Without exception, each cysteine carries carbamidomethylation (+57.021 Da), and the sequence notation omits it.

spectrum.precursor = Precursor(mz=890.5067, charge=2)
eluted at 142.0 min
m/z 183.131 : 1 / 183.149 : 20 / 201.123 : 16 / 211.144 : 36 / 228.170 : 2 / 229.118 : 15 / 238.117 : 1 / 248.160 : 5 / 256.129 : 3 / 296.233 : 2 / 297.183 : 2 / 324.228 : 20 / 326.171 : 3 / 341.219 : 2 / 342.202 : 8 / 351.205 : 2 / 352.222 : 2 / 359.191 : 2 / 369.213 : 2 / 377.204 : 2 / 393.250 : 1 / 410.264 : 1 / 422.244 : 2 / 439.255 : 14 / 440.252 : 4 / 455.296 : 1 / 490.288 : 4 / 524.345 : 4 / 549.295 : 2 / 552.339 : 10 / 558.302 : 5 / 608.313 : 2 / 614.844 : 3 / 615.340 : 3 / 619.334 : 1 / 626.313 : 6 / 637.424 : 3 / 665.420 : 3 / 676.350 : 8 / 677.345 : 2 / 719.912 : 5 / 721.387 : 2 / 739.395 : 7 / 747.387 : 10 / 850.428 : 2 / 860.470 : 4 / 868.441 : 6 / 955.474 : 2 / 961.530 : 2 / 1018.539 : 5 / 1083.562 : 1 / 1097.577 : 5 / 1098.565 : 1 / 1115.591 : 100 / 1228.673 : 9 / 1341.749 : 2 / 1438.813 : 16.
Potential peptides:
1. DLLPLLPGTIAGEIE[Methyl]SK (prob. 0.35)
2. DLLPLLPGTIAGEIESK[Methyl] (prob. 0.20)
Same sequence; the site is what is uncertain.
Neutral mass: 1778.999 Da
Assignments for the first candidate:
m/z 183.131 : 1 "unassigned" / 183.149 : 20 "int. LP-CO" / 201.123 : 16 "a2" / 211.144 : 36 "int. LP" / 228.170 : 2 "unassigned" / 229.118 : 15 "b2" / 238.117 : 1 "int. PGT-H2O" / 248.160 : 5 "unassigned" / 256.129 : 3 "int. PGT" / 296.233 : 2 "unassigned" / 297.183 : 2 "unassigned" / 324.228 : 20 "int. LLP" / 326.171 : 3 "unassigned" / 341.219 : 2 "unassigned" / 342.202 : 8 "b3" / 351.205 : 2 "unassigned" / 352.222 : 2 "unassigned" / 359.191 : 2 "y3-H2O" / 369.213 : 2 "int. LPGT" / 377.204 : 2 "y3" / 393.250 : 1 "unassigned" / 410.264 : 1 "unassigned" / 422.244 : 2 "unassigned" / 439.255 : 14 "b4" / 440.252 : 4 "int. PGTIA" / 455.296 : 1 "unassigned" / 490.288 : 4 "y4" / 524.345 : 4 "a5" / 549.295 : 2 "y11-H2O 2+" / 552.339 : 10 "b5" / 558.302 : 5 "y11 2+" / 608.313 : 2 "unassigned" / 614.844 : 3 "y12 2+" / 615.340 : 3 "y12 2+ M+1" / 619.334 : 1 "y5" / 626.313 : 6 "unassigned" / 637.424 : 3 "a6" / 665.420 : 3 "b6" / 676.350 : 8 "y6" / 677.345 : 2 "unassigned" / 719.912 : 5 "y14 2+" / 721.387 : 2 "unassigned" / 739.395 : 7 "unassigned" / 747.387 : 10 "y7" / 850.428 : 2 "unassigned" / 860.470 : 4 "y8" / 868.441 : 6 "unassigned" / 955.474 : 2 "unassigned" / 961.530 : 2 "y9" / 1018.539 : 5 "y10" / 1083.562 : 1 "unassigned" / 1097.577 : 5 "y11-H2O" / 1098.565 : 1 "y11-NH3" / 1115.591 : 100 "y11" / 1228.673 : 9 "y12" / 1341.749 : 2 "y13" / 1438.813 : 16 "y14".

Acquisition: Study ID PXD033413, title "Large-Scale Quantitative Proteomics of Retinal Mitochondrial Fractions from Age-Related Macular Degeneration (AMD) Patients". Organism: Homo sapiens. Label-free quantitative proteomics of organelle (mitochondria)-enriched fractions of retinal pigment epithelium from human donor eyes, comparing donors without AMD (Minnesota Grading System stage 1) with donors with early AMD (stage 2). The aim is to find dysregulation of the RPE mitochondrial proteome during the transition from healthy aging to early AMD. Recorded for this sample: material: retinal pigment epithelium, organelle-enriched fraction; clinical group: early AMD (Minnesota Grading System stage 2). Digested with trypsin. Data were collected on Orbitrap Fusion Lumos.